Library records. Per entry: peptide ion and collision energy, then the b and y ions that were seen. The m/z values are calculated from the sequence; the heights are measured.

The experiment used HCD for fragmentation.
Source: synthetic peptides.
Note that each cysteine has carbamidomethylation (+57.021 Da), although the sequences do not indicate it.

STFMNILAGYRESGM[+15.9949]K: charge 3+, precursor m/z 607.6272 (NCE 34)
m/z: 147.113 height: 44 annotation: y1
m/z: 189.087 height: 80 annotation: b2
m/z: 294.148 height: 13 annotation: y2
m/z: 336.155 height: 22 annotation: b3
m/z: 351.170 height: 7 annotation: y3
m/z: 438.202 height: 15 annotation: y4
m/z: 472.219 height: 13 annotation: y8 2+
m/z: 507.737 height: 43 annotation: y9 2+
m/z: 564.279 height: 96 annotation: y10 2+
m/z: 620.821 height: 43 annotation: y11 2+
m/z: 677.843 height: 98 annotation: y12 2+
m/z: 694.323 height: 4 annotation: b6
m/z: 723.345 height: 11 annotation: y6
m/z: 735.856 height: 5 annotation: b13 2+
m/z: 743.363 height: 68 annotation: y13 2+
m/z: 816.897 height: 35 annotation: y14 2+
m/z: 886.409 height: 14 annotation: y7
m/z: 935.466 height: 9 annotation: b9
m/z: 943.430 height: 61 annotation: y8
m/z: 1014.467 height: 100 annotation: y9
m/z: 1127.551 height: 71 annotation: y10
m/z: 1240.635 height: 10 annotation: y11
m/z: 1254.630 height: 3 annotation: b11
m/z: 1354.678 height: 7 annotation: y12

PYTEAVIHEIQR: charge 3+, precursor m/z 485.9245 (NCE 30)
m/z: 175.119 height: 25 annotation: y1
m/z: 261.123 height: 27 annotation: b2
m/z: 303.178 height: 7 annotation: y2
m/z: 341.685 height: 54 annotation: y5 2+
m/z: 362.171 height: 7 annotation: b3
m/z: 398.227 height: 22 annotation: y6 2+
m/z: 416.262 height: 16 annotation: y3
m/z: 447.761 height: 9 annotation: y7 2+
m/z: 456.235 height: 8 annotation: b8 2+
m/z: 483.280 height: 21 annotation: y8 2+
m/z: 545.304 height: 45 annotation: y4
m/z: 547.801 height: 12 annotation: y9 2+
m/z: 562.251 height: 14 annotation: b5
m/z: 598.325 height: 100 annotation: y10 2+
m/z: 661.319 height: 17 annotation: b6
m/z: 679.857 height: 62 annotation: y11 2+
m/z: 682.363 height: 84 annotation: y5
m/z: 795.447 height: 51 annotation: y6
m/z: 894.516 height: 18 annotation: y7
m/z: 965.553 height: 11 annotation: y8
m/z: 1094.595 height: 11 annotation: y9

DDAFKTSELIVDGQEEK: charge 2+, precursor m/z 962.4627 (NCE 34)
m/z: 147.113 height: 16 annotation: y1
m/z: 231.061 height: 59 annotation: b2
m/z: 302.098 height: 100 annotation: b3
m/z: 405.198 height: 16 annotation: y3
m/z: 449.167 height: 12 annotation: b4
m/z: 533.257 height: 4 annotation: y4
m/z: 577.262 height: 4 annotation: b5
m/z: 590.278 height: 61 annotation: y5
m/z: 678.309 height: 16 annotation: b6
m/z: 705.305 height: 37 annotation: y6
m/z: 738.383 height: 6 annotation: y13 2+
m/z: 765.341 height: 3 annotation: b7
m/z: 804.373 height: 35 annotation: y7
m/z: 811.917 height: 2 annotation: y14 2+
m/z: 894.384 height: 5 annotation: b8
m/z: 917.457 height: 17 annotation: y8
m/z: 1007.468 height: 7 annotation: b9
m/z: 1030.542 height: 11 annotation: y9
m/z: 1120.552 height: 3 annotation: b10
m/z: 1159.584 height: 6 annotation: y10
m/z: 1219.620 height: 2 annotation: b11
m/z: 1246.616 height: 14 annotation: y11
m/z: 1347.664 height: 12 annotation: y12
m/z: 1475.759 height: 2 annotation: y13

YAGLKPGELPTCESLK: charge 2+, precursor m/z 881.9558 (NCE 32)
m/z: 147.113 height: 6 annotation: y1
m/z: 235.108 height: 15 annotation: b2
m/z: 260.197 height: 3 annotation: y2
m/z: 292.129 height: 67 annotation: b3
m/z: 347.229 height: 6 annotation: y3
m/z: 405.213 height: 13 annotation: b4
m/z: 476.271 height: 2 annotation: y4
m/z: 533.308 height: 3 annotation: b5
m/z: 615.805 height: 3 annotation: y11 2+
m/z: 630.361 height: 2 annotation: b6
m/z: 636.302 height: 5 annotation: y5
m/z: 679.853 height: 14 annotation: y12 2+
m/z: 737.350 height: 2 annotation: y6
m/z: 764.906 height: 3 annotation: y14 2+
m/z: 800.424 height: 3 annotation: y15 2+
m/z: 834.403 height: 32 annotation: y7
m/z: 929.509 height: 8 annotation: b9
m/z: 947.487 height: 9 annotation: y8
m/z: 1076.529 height: 2 annotation: y9
m/z: 1127.609 height: 1 annotation: b11
m/z: 1133.551 height: 6 annotation: y10
m/z: 1230.604 height: 100 annotation: y11
m/z: 1287.640 height: 1 annotation: b12
m/z: 1358.698 height: 7 annotation: y12
m/z: 1416.683 height: 1 annotation: b13
m/z: 1503.715 height: 2 annotation: b14
m/z: 1528.804 height: 2 annotation: y14
m/z: 1616.799 height: 1 annotation: b15

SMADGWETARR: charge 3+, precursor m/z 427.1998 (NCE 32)
m/z: 175.119 height: 26 annotation: y1
m/z: 219.080 height: 13 annotation: b2
m/z: 252.156 height: 7 annotation: y4 2+
m/z: 316.677 height: 2 annotation: y5 2+
m/z: 409.717 height: 5 annotation: y6 2+
m/z: 438.228 height: 99 annotation: y7 2+
m/z: 495.741 height: 22 annotation: y8 2+
m/z: 503.305 height: 5 annotation: y4
m/z: 531.260 height: 100 annotation: y9 2+
m/z: 596.780 height: 11 annotation: y10 2+
m/z: 632.347 height: 5 annotation: y5

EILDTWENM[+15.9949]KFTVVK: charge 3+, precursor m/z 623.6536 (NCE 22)
m/z: 147.113 height: 1 annotation: y1
m/z: 243.134 height: 12 annotation: b2
m/z: 246.181 height: 1 annotation: y2
m/z: 356.218 height: 1 annotation: b3
m/z: 361.234 height: 1 annotation: y6 2+
m/z: 434.752 height: 1 annotation: y7 2+
m/z: 446.297 height: 1 annotation: y4
m/z: 471.245 height: 1 annotation: b4
m/z: 491.773 height: 6 annotation: y8 2+
m/z: 556.294 height: 17 annotation: y9 2+
m/z: 572.293 height: 1 annotation: b5
m/z: 593.366 height: 1 annotation: y5
m/z: 649.334 height: 38 annotation: y10 2+
m/z: 699.858 height: 55 annotation: y11 2+
m/z: 757.371 height: 100 annotation: y12 2+
m/z: 758.372 height: 18 annotation: b6
m/z: 813.913 height: 82 annotation: y13 2+
m/z: 870.455 height: 1 annotation: y14 2+
m/z: 1111.582 height: 1 annotation: y9

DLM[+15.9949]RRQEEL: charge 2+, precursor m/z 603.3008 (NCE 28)
m/z: 132.102 height: 4 annotation: y1
m/z: 229.118 height: 3 annotation: b2
m/z: 261.145 height: 3 annotation: y2
m/z: 376.154 height: 3 annotation: b3
m/z: 408.711 height: 2 annotation: b6 2+
m/z: 415.728 height: 5 annotation: y6 2+
m/z: 473.232 height: 21 annotation: b7 2+
m/z: 489.245 height: 7 annotation: y7 2+
m/z: 532.255 height: 4 annotation: b4
m/z: 537.753 height: 21 annotation: b8 2+
m/z: 545.787 height: 100 annotation: y8 2+
m/z: 674.347 height: 5 annotation: y5

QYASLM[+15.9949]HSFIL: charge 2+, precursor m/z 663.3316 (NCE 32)
m/z: 132.102 height: 100 annotation: y1
m/z: 245.186 height: 96 annotation: y2
m/z: 292.129 height: 65 annotation: b2
m/z: 363.166 height: 44 annotation: b3
m/z: 450.198 height: 43 annotation: b4
m/z: 616.345 height: 38 annotation: y5
m/z: 763.381 height: 19 annotation: y6
m/z: 963.497 height: 43 annotation: y8
m/z: 1034.534 height: 86 annotation: y9

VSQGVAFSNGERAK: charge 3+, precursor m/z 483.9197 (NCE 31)
m/z: 147.113 height: 43 annotation: y1
m/z: 187.108 height: 38 annotation: b2
m/z: 315.166 height: 9 annotation: b3
m/z: 372.188 height: 14 annotation: b4
m/z: 374.251 height: 10 annotation: y3
m/z: 381.199 height: 16 annotation: y7 2+
m/z: 454.733 height: 43 annotation: y8 2+
m/z: 490.251 height: 61 annotation: y9 2+
m/z: 539.786 height: 29 annotation: y10 2+
m/z: 560.315 height: 32 annotation: y5
m/z: 568.296 height: 100 annotation: y11 2+
m/z: 632.326 height: 39 annotation: y12 2+
m/z: 674.358 height: 32 annotation: y6
m/z: 675.842 height: 100 annotation: y13 2+
m/z: 761.390 height: 76 annotation: y7
m/z: 908.458 height: 49 annotation: y8
m/z: 979.496 height: 73 annotation: y9
m/z: 1078.564 height: 6 annotation: y10
m/z: 1135.585 height: 20 annotation: y11

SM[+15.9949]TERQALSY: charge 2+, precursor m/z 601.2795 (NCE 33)
m/z: 182.081 height: 68 annotation: y1
m/z: 235.075 height: 17 annotation: b2
m/z: 269.113 height: 100 annotation: y2
m/z: 336.122 height: 3 annotation: b3
m/z: 375.166 height: 21 annotation: b6 2+
m/z: 382.197 height: 3 annotation: y3
m/z: 410.685 height: 26 annotation: b7 2+
m/z: 453.234 height: 14 annotation: y4
m/z: 467.227 height: 5 annotation: b8 2+
m/z: 510.743 height: 5 annotation: b9 2+
m/z: 621.266 height: 8 annotation: b5
m/z: 737.394 height: 7 annotation: y6
m/z: 749.325 height: 14 annotation: b6
m/z: 820.362 height: 76 annotation: b7
m/z: 866.437 height: 10 annotation: y7
m/z: 933.446 height: 78 annotation: b8
m/z: 967.484 height: 44 annotation: y8
m/z: 1020.478 height: 18 annotation: b9